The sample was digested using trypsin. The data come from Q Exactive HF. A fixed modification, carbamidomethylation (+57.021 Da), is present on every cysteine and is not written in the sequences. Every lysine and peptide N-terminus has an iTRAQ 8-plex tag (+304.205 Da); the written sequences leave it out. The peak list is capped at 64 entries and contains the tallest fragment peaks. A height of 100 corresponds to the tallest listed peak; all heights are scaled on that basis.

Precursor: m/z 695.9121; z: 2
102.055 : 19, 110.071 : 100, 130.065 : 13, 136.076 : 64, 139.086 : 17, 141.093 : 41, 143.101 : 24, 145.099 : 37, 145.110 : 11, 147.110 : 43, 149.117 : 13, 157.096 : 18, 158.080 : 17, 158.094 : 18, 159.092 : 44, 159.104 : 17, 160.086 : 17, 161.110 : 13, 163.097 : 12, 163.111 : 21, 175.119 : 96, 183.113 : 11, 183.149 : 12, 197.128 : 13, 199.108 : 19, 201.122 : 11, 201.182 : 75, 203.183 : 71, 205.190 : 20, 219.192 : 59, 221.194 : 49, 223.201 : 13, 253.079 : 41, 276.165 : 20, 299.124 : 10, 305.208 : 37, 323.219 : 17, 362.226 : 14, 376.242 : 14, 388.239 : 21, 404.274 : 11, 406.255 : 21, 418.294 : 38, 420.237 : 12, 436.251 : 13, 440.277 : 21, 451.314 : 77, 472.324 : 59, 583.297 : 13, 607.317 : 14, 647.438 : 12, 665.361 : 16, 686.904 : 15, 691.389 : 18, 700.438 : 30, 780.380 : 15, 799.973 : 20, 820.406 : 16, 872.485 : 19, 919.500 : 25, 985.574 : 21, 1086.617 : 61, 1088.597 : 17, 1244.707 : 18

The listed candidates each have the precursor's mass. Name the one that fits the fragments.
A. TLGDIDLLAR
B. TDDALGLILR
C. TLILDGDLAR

Select A (TLGDIDLLAR). Counting the matched b and y ions gives 8 for A, 3 for B and 4 for C.

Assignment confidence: secure
Fragment matches:
mz,ion
175.12,y1
472.32,y4
700.44,y6
919.50,b6
985.57,y9
406.26,b1
872.49,y8
691.39,b4
158.09,y1-NH3
686.90,parent-H2O^2